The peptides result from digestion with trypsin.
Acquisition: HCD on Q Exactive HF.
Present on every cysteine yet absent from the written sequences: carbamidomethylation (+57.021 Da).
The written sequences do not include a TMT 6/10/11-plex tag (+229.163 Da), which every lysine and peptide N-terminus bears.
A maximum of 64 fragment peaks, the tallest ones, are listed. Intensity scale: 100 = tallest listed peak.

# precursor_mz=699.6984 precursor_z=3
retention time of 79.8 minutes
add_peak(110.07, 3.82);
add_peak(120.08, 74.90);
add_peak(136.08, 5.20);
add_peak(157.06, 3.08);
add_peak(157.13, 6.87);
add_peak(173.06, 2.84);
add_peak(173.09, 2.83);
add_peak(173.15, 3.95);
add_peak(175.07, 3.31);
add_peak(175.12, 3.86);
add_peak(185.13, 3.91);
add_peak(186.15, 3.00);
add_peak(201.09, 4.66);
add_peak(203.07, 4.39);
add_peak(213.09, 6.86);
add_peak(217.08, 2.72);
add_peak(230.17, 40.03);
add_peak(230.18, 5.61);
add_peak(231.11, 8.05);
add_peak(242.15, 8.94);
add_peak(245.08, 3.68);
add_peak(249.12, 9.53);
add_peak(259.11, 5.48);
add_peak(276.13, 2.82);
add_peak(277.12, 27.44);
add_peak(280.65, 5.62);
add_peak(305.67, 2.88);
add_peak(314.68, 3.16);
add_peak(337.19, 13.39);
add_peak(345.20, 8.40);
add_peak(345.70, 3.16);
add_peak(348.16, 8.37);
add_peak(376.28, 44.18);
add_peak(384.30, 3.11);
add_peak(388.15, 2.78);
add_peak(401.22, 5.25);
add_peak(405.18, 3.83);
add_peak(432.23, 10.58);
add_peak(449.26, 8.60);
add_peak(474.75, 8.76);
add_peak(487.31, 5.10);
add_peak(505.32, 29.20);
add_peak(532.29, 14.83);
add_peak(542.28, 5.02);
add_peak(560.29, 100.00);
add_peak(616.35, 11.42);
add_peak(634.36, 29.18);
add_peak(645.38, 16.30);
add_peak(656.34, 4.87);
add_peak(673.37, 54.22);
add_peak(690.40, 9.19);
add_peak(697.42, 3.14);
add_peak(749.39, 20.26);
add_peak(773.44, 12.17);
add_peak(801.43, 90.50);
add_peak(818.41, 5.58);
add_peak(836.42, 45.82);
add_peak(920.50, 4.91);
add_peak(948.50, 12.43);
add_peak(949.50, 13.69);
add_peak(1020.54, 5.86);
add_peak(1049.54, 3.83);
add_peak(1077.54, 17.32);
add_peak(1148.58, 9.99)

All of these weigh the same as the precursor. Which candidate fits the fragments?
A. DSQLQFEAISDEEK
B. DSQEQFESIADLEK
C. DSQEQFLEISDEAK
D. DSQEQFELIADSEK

A, that is, DSQLQFEAISDEEK. A count of matched b and y ions gives 15 for A, 5 for B, 6 for C and 5 for D.

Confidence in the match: 0.99
Ions assigned: 120.08 -> imm(F) | 157.13 -> AI-CO internal | 173.09 -> EA-CO internal | 175.07 -> SD-CO internal | 185.13 -> AI internal | 201.09 -> EA internal | 203.07 -> SD internal | 217.08 -> DE-CO internal | 230.17 -> intact tag | 242.15 -> QL internal | 245.08 -> DE internal | 249.12 -> FE-CO internal | 259.11 -> FE-H2O internal | 276.13 -> QF internal | 277.12 -> FE internal | 345.20 -> b1 | 348.16 -> FEA internal | 376.28 -> y1 | 405.18 -> QFE internal | 432.23 -> b2 | 487.31 -> y2-H2O | 505.32 -> y2 | 532.29 -> a3 | 542.28 -> b3-H2O | 560.29 -> b3 | 616.35 -> y3-H2O | 634.36 -> y3 | 645.38 -> a4 | 656.34 -> b4-NH3 | 673.37 -> b4 | 749.39 -> y4 | 773.44 -> a5 | 801.43 -> b5 | 818.41 -> y5-H2O | 836.42 -> y5 | 920.50 -> a6 | 948.50 -> b6 | 949.50 -> y6 | 1020.54 -> y7 | 1049.54 -> a7 | 1077.54 -> b7 | 1148.58 -> b8